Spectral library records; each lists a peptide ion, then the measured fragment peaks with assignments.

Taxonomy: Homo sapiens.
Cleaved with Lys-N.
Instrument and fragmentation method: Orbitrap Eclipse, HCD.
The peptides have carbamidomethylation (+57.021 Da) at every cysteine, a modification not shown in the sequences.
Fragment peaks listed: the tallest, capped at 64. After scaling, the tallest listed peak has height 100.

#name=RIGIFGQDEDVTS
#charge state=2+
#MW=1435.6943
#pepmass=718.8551
#m/z,int,assignment
120.081,16,Imm-F
129.102,59,
130.108,5,
136.076,10,
189.087,10,y2-18
201.124,10,int VT
207.097,31,y2
229.010,9,
229.041,14,
240.134,6,
242.188,5,
245.079,6,
298.139,5,
357.951,5,
360.102,6,int DED
440.298,19,b4
587.367,19,b5
598.834,6,
620.302,6,
638.367,6,
666.331,8,b12^2+
666.843,6,
693.861,7,
699.703,6,
709.055,7,
709.363,7,
710.049,6,
710.392,10,
772.444,17,b7
773.438,9,
785.760,7,
786.088,8,
887.476,13,b8
1016.512,7,b9
1017.541,6,
1115.513,8,
1131.538,100,b10
1230.620,21,b11
1232.574,6,
END
Estimated probability: 99%

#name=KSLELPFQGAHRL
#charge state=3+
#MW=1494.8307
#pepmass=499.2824
#m/z,int,assignment
120.080,34,Imm-F
129.102,45,
133.361,4,
136.075,9,
142.824,4,
150.641,4,
173.128,8,int SL-28
183.745,5,
186.124,5,
201.123,13,int SL
213.135,7,y3^2+
215.142,5,
217.134,11,int PF-28
229.036,23,
245.128,5,int PF
261.608,4,
276.132,4,int FQ
277.166,5,y5^2+
288.202,7,y2
315.015,4,
330.165,13,int SLE
332.190,9,
332.681,15,y6-17^2+
334.702,5,b6^2+
373.181,4,
406.708,6,
425.260,11,y3
435.669,4,
440.239,13,
441.237,5,b4-17
443.250,7,int SLEL
454.739,8,y8-17^2+
458.259,12,b4
463.252,21,y8^2+
493.278,7,precursor-18^3+
496.298,9,y4
519.797,7,y9^2+
527.246,5,
536.299,5,b10^2+
542.325,4,
543.352,7,a5
553.320,100,y5
564.270,6,
568.294,7,
571.344,74,b5
586.316,4,
601.633,8,
641.347,4,
664.351,30,y6-17
668.397,8,b6
681.377,53,y6
757.367,6,
812.414,5,
815.466,14,b7
819.936,5,
828.443,17,y7
908.469,6,y8-17
925.498,40,y8
END
Estimated probability: 99%

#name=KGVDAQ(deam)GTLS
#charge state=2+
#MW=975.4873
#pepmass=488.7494
#m/z,int,assignment
120.081,18,
129.102,39,
130.050,3,
136.075,6,
141.102,3,
159.076,4,int GT
166.086,5,
187.072,3,int DA
187.144,4,
201.123,6,y2-18
205.648,4,
219.133,14,y2
229.035,5,
240.135,5,
262.188,7,
270.108,3,
270.703,6,
280.128,3,
284.133,3,
285.192,5,b3
302.171,3,y3-18
356.683,8,
370.680,7,b8-18^2+
379.197,3,
379.687,3,b8^2+
382.211,3,b4-18
399.229,3,
400.216,10,b4
413.225,13,
438.282,3,
453.242,3,b5-18
457.735,3,
470.739,3,
471.257,16,b5
479.746,4,precursor-18^2+
577.298,4,
582.285,3,b6-18
586.298,2,
599.321,3,
600.302,6,b6
612.266,3,
629.334,3,
630.278,3,
639.310,4,b7-18
657.319,21,b7
695.330,3,
696.343,3,
713.344,3,
714.350,12,
722.348,5,
730.366,10,
739.372,5,
740.356,83,b8-18
740.526,3,
757.384,4,
758.367,100,b8
782.470,3,
798.473,3,
799.436,3,
827.428,3,
843.453,6,a9
853.439,7,b9-18
871.448,13,b9
928.493,3,
END
Estimated probability: 99%